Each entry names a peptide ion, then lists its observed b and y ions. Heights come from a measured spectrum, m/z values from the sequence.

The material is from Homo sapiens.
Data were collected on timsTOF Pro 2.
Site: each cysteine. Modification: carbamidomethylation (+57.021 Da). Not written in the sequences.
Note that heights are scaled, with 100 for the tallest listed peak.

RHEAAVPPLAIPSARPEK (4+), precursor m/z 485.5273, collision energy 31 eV
247.627  21 <b4(2+)>
276.155  16 <y2>
283.146  15 <b5(2+)>
294.167  12 <b2>
373.208  11 <y3>
381.206  13 <b7(2+)>
392.719  23 <y7(2+)>
423.210  9 <b3>
429.733  16 <b8(2+)>
449.261  18 <y8(2+)>
484.780  15 <y9(2+)>
494.247  41 <b4>
529.309  9 <y4>
541.322  9 <y10(2+)>
565.284  77 <b5>
589.848  14 <y11(2+)>
600.346  38 <y5>
638.375  34 <y12(2+)>
664.353  82 <b6>
670.378  9 <b13(2+)>
687.378  17 <y6>
723.427  2 <y14(2+)>
784.431  100 <y7>
823.467  9 <y16(2+)>
897.515  11 <y8>
968.552  11 <y9>
1042.579  6 <b10>
1081.636  8 <y10>
1178.689  9 <y11>

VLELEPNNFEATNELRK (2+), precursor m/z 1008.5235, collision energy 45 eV
342.202  56 <b3>
455.286  65 <b4>
584.329  100 <b5>
831.468  53 <y7>
909.468  54 <b8>
1107.579  8 <y9>
1432.718  50 <y12>

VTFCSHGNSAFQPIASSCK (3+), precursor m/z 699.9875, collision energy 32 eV
307.143  71 <y2>
381.694  73 <y7(2+)>
394.175  27 <y3>
481.208  58 <y4>
495.709  100 <b9(2+)>
519.258  54 <y9(2+)>
531.227  30 <b10(2+)>
552.245  65 <y5>
604.761  100 <b11(2+)>
665.329  69 <y6>
668.791  64 <b12(2+)>
732.313  41 <b6>
752.354  70 <y14(2+)>
762.381  34 <y7>
789.335  53 <b7>
875.885  67 <y16(2+)>
890.440  58 <y8>
903.378  35 <b8>
949.420  27 <y17(2+)>
990.410  20 <b9>
999.943  32 <y18(2+)>
1061.447  48 <b10>
1108.546  43 <y10>
1208.515  45 <b11>
1336.574  22 <b12>

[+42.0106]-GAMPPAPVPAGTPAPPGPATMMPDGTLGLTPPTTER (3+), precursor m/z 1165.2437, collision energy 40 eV
506.257  38 <y4>
603.310  34 <y5>
700.362  100 <y6>
727.878  43 <y14(2+)>
801.410  71 <y7>
909.442  38 <y17(2+)>
914.494  39 <y8>
971.516  39 <y9>
1021.998  39 <y20(2+)>
1070.524  51 <y21(2+)>
1084.600  39 <y10>
1119.051  42 <y22(2+)>
1185.647  29 <y11>
1253.620  48 <y25(2+)>
1366.175  54 <y28(2+)>
1454.749  31 <y14>
1596.807  18 <y33(2+)>